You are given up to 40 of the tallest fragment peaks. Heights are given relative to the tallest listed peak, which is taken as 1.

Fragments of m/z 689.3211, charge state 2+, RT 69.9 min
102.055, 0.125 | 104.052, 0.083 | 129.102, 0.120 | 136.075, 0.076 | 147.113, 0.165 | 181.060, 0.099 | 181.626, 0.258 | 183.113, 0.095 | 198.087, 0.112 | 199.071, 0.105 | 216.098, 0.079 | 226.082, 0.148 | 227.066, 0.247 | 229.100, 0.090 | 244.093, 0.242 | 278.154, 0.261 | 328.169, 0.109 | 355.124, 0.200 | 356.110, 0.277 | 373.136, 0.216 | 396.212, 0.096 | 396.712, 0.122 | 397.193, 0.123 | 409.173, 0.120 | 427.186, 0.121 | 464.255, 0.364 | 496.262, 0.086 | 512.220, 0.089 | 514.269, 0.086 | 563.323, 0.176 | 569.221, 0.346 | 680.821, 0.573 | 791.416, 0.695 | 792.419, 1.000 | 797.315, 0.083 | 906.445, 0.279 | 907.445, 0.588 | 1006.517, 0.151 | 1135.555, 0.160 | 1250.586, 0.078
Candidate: QDEVDPMVSVMK (secure)
Modifications: none
Intensity explained: 53%
Bonds covered: 8 of 11
Neutral mass: 1376.628 Da
Termini: one end was not made by the enzyme
Ions assigned:
102.055, 0.125 immonium E | 104.052, 0.083 immonium M | 129.102, 0.120 y(1)-H2O | 136.075, 0.076 n/a | 147.113, 0.165 y(1) | 181.060, 0.099 n/a | 181.626, 0.258 n/a | 183.113, 0.095 n/a | 198.087, 0.112 n/a | 199.071, 0.105 n/a | 216.098, 0.079 a(2) | 226.082, 0.148 b(2)-H2O | 227.066, 0.247 b(2)-NH3 | 229.100, 0.090 int. PM | 244.093, 0.242 b(2) | 278.154, 0.261 y(2) | 328.169, 0.109 int. PMV | 355.124, 0.200 b(3)-H2O | 356.110, 0.277 b(3)-NH3 | 373.136, 0.216 b(3) | 396.212, 0.096 y(7)(2+) | 396.712, 0.122 n/a | 397.193, 0.123 n/a | 409.173, 0.120 n/a | 427.186, 0.121 n/a | 464.255, 0.364 y(4) | 496.262, 0.086 n/a | 512.220, 0.089 n/a | 514.269, 0.086 int. PMVSV | 563.323, 0.176 y(5) | 569.221, 0.346 b(5)-H2O | 680.821, 0.573 n/a | 791.416, 0.695 y(7) | 792.419, 1.000 n/a | 797.315, 0.083 b(7)-H2O | 906.445, 0.279 y(8) | 907.445, 0.588 n/a | 1006.517, 0.151 n/a | 1135.555, 0.160 n/a | 1250.586, 0.078 n/a

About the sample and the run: organism=Arabidopsis thaliana. Sample conditions: genotype: DCS2 overexpression (YFP tag); treatment: immunoprecipitation bait DCS2 (YFP tag). The digesting enzyme was trypsin. MS/MS on Orbitrap Fusion, fragmentation by HCD.